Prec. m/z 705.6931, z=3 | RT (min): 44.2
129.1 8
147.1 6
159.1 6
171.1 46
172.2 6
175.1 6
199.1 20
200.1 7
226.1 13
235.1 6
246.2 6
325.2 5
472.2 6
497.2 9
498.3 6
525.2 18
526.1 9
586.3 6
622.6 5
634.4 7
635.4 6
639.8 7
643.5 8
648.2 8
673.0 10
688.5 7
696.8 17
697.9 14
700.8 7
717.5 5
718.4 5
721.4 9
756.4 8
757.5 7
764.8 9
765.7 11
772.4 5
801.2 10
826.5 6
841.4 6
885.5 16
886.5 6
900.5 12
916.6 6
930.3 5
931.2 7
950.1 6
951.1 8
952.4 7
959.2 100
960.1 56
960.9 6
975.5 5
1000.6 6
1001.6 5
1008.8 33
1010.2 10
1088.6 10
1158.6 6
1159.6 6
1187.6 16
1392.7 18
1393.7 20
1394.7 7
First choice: VVGGCVAHPHSWPWQVSLR
Assignment confidence: almost certain, 99%
Next best: none
Error: -2.7 ppm | Intensity explained: 48% | Protein match: Plasminogen (PLG, P00747) | Taxon: Homo sapiens | Precursor neutral mass: 2114.057 Da | Residues whose order the peaks leave open: G3-V6, P9-H10, S11-W12, P13-L18
Ions assigned: imm. W 159.1; a2 171.1; y1 175.1; b2 199.1; b6-H2O 497.2; b7 586.3; y18^3 673.0; y11^2 696.8; y12-H2O^2 756.4; y12^2 765.7; y13^2 801.2; y7 885.5; y7 isotope 886.5; y17-H2O^2 950.1; y17^2 959.2; y18^2 1008.8; y9 1158.6; y9 isotope 1159.6; y11 1392.7; y11 isotope 1393.7

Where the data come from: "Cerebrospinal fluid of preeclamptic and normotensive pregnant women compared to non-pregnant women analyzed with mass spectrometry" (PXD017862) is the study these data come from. Species sampled: Homo sapiens. The sample: material: cerebrospinal fluid; clinical group: non-pregnant. The protein sample was treated with trypsin for digestion. The measurements used Orbitrap Fusion Lumos as the mass spectrometer and HCD for fragmentation. Low-resolution MS/MS; allow 0.5 m/z on fragment masses.